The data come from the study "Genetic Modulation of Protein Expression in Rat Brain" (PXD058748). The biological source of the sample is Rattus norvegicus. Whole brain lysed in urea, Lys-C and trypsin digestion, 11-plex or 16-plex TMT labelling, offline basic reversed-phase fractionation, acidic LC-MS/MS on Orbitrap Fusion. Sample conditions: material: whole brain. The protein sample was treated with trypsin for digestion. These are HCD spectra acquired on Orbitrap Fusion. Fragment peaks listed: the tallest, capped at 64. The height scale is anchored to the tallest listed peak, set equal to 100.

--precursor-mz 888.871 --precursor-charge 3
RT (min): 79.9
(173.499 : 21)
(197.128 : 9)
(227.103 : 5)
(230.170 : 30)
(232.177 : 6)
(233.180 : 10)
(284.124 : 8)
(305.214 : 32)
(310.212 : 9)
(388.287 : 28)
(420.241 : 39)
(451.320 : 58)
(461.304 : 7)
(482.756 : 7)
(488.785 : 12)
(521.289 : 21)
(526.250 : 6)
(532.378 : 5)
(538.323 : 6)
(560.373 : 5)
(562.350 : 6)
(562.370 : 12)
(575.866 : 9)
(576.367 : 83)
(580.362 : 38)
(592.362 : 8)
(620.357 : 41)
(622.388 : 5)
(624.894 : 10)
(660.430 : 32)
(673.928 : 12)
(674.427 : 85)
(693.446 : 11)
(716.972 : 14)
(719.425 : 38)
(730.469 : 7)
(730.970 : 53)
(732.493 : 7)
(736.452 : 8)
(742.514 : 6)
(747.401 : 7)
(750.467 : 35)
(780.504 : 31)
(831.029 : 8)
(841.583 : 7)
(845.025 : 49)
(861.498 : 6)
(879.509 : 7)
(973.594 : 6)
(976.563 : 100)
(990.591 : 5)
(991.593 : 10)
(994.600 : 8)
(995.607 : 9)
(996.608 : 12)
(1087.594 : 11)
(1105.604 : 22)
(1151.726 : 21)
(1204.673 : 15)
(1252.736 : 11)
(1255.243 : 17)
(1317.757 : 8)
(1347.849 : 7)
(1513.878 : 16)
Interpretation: [TMTpro]-DTVVK[TMTpro]PVIVEPEGIEK[TMTpro] (firm, 99%)
PTMs: a TMTpro tag on the N-terminus, a TMTpro tag on K5 and a TMTpro tag on K16; Molecular formula: C103[13C]21H209N21[15N]6O35; Theoretical neutral mass: 2663.5931 Da; Explained intensity: 75%; Backbone bonds with an ion: 15 of 15; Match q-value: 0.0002; Residues the ladder does not order: none
Identified fragments: 197.128 -> int(PV), 227.103 -> int(EP), 284.124 -> int(PEG), 305.214 -> whole tag, 310.212 -> int(PVI), 420.241 -> b1, 451.320 -> y1, 488.785 -> y6^2, 521.289 -> b2, 526.250 -> int(PEGIE), 532.378 -> int(VK[TMTpro]), 538.323 -> int(PVIVE), 562.350 -> y2-H2O, 576.367 -> b5^2, 580.362 -> y2, 592.362 -> a3, 620.357 -> b3, 624.894 -> b6^2, 674.427 -> b7^2, 693.446 -> y3, 719.425 -> b4, 730.970 -> b8^2, 732.493 -> int(TVVK[TMTpro]), 742.514 -> int(K[TMTpro]PVI), 750.467 -> y4, 780.504 -> b9^2, 845.025 -> b10^2, 861.498 -> y5-H2O, 879.509 -> y5, 973.594 -> y12^2, 976.563 -> y6, 1087.594 -> y7-H2O, 1105.604 -> y7, 1151.726 -> b5, 1204.673 -> y8, 1317.757 -> y9, 1347.849 -> b7, 1513.878 -> y11